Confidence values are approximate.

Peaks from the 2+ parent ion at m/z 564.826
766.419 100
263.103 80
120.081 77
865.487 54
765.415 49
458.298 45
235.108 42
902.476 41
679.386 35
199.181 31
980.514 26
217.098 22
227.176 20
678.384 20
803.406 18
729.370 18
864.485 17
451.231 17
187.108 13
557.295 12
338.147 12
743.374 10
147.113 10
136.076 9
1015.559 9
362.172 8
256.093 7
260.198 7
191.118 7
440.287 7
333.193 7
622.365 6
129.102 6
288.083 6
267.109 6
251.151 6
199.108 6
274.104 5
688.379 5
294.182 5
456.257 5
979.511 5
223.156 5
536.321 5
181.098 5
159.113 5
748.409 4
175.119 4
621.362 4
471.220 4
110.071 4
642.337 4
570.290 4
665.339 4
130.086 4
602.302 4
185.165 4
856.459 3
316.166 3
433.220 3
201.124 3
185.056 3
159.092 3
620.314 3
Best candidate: ILVDQQVWK [0.99]
Elemental formula: C53H85N13O14
Calculated monoisotopic mass: 1127.6339 Da
Explained intensity: 16%
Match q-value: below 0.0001
Species: Cricetulus griseus
Observed mass: 1127.637 Da
Order not shown by the fragments: Q5-V7
Ion assignments:
766.419 100 [?]
263.103 80 [?]
120.081 77 [?]
865.487 54 [?]
765.415 49 [?]
458.298 45 [?]
235.108 42 [?]
902.476 41 [y7]
679.386 35 [?]
199.181 31 [a2]
980.514 26 [?]
217.098 22 [?]
227.176 20 [b2]
678.384 20 [?]
803.406 18 [y6]
729.370 18 [?]
864.485 17 [?]
451.231 17 [?]
187.108 13 [?]
557.295 12 [?]
338.147 12 [?]
743.374 10 [?]
147.113 10 [y1]
136.076 9 [?]
1015.559 9 [y8]
362.172 8 [?]
256.093 7 [?]
260.198 7 [?]
191.118 7 [?]
440.287 7 [?]
333.193 7 [y2]
622.365 6 [?]
129.102 6 [y1-H2O]
288.083 6 [?]
267.109 6 [?]
251.151 6 [?]
199.108 6 [?]
274.104 5 [?]
688.379 5 [y5]
294.182 5 [?]
456.257 5 [?]
979.511 5 [?]
223.156 5 [?]
536.321 5 [?]
181.098 5 [?]
159.113 5 [?]
748.409 4 [?]
175.119 4 [?]
621.362 4 [?]
471.220 4 [?]
110.071 4 [?]
642.337 4 [?]
570.290 4 [?]
665.339 4 [?]
130.086 4 [y1-NH3]
602.302 4 [?]
185.165 4 [?]
856.459 3 [?]
316.166 3 [y2-NH3]
433.220 3 [?]
201.124 3 [?]
185.056 3 [?]
159.092 3 [imm. W]
620.314 3 [?]
Looks chimeric with: FDVSGYPTIK/2 at m/z 563.79, with y2 260.198, b2 263.103, b3 362.172, y4 458.298, y5 621.362, y6 678.384, y7 765.415, y8 864.485, y9 979.511

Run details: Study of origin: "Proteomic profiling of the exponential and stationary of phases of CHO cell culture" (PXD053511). Sample source (organism): Cricetulus griseus. The sample: strain: CHO-K1GS (non-antibody producing); material: cell pellet; medium: CD FortiCHO with 4 mM L-glutamine; treatment: cycloheximide before harvest; dose: 100 µg/ml for 5 min; time: 96 h (exponential phase). Cleaved with trypsin. Instrument used: Orbitrap Eclipse. Fragmentation used: HCD.